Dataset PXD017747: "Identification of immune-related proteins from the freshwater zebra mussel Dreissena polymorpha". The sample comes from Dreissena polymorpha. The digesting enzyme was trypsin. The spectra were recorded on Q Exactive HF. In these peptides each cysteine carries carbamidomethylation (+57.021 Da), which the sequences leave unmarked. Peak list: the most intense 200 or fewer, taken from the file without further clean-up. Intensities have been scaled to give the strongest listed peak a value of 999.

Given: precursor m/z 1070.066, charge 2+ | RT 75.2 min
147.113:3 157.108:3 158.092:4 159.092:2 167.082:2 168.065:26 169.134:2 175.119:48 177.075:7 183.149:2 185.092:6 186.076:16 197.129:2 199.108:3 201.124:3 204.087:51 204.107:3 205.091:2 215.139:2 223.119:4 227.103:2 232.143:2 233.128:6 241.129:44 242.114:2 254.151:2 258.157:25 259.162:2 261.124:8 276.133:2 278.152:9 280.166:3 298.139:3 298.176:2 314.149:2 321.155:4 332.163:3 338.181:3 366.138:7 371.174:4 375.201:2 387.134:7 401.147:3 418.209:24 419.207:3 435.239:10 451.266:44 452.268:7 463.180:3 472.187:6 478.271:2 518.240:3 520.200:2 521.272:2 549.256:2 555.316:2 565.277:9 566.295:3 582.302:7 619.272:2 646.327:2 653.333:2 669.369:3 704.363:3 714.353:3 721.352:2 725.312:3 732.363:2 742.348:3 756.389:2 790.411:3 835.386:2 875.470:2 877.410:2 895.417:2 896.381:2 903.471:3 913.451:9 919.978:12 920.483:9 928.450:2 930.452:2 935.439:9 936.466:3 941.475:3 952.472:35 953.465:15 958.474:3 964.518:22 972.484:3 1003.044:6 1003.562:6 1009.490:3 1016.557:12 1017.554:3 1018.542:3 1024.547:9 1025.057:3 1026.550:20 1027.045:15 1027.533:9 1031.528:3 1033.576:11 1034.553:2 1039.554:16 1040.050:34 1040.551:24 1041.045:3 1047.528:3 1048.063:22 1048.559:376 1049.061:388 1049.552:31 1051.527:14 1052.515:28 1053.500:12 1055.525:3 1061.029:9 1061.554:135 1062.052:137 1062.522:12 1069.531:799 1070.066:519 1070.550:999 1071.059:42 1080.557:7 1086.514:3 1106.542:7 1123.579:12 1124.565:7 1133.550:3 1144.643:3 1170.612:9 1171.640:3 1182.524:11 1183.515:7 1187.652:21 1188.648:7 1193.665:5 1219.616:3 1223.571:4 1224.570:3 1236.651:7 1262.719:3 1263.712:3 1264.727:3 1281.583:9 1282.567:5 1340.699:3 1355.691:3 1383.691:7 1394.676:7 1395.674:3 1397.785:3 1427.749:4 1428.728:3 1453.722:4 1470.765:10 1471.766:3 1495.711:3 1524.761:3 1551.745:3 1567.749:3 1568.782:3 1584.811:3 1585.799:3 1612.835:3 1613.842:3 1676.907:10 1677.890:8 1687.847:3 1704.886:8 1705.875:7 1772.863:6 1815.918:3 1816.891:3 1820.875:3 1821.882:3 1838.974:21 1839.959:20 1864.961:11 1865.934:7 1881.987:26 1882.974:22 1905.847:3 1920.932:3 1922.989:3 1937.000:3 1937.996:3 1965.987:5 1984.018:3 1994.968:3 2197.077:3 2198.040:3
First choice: TRPSLNSFIK[+43.0058]PICFPYR [90%]
Chemical formula: C98H151N27O25S; Backbone bonds with an ion: 12 of 16; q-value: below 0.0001
Labelled peaks: 157.108 = y(1)-H2O; 158.092 = y(1)-NH3; 175.119 = y(1); 241.129 = b(2)-NH3; 258.157 = b(2); 259.162 = b(2) iso1; 280.166 = internal PSL-H2O; 298.176 = internal PSL; 321.155 = y(2)-NH3; 338.181 = y(2); 371.174 = internal PIC; 418.209 = y(3)-NH3; 435.239 = y(3); 518.240 = internal PICF; 555.316 = b(5); 565.277 = y(4)-NH3; 582.302 = y(4); 669.369 = b(6); 725.312 = y(5)-NH3; 742.348 = y(5); 756.389 = b(7); 875.470 = a(8); 903.471 = b(8); 935.439 = y(7)-NH3; 941.475 = y(15)++; 952.472 = y(7); 1016.557 = b(9); 1017.554 = b(9) iso1; 1061.554 = prec-NH3++; 1062.052 = prec-NH3++ iso1; 1070.066 = prec++; 1106.542 = y(8)-NH3; 1123.579 = y(8); 1170.612 = b(10)-NH3; 1187.652 = b(10); 1188.648 = b(10) iso1; 1219.616 = y(9)-NH3; 1236.651 = y(9); 1397.785 = b(12); 1453.722 = y(11)-NH3; 1470.765 = y(11); 1471.766 = y(11) iso1; 1567.749 = y(12)-NH3; 1584.811 = y(12); 1676.907 = a(14); 1687.847 = b(14)-NH3; 1704.886 = b(14); 1705.875 = b(14) iso1; 1864.961 = y(15)-NH3; 1881.987 = y(15)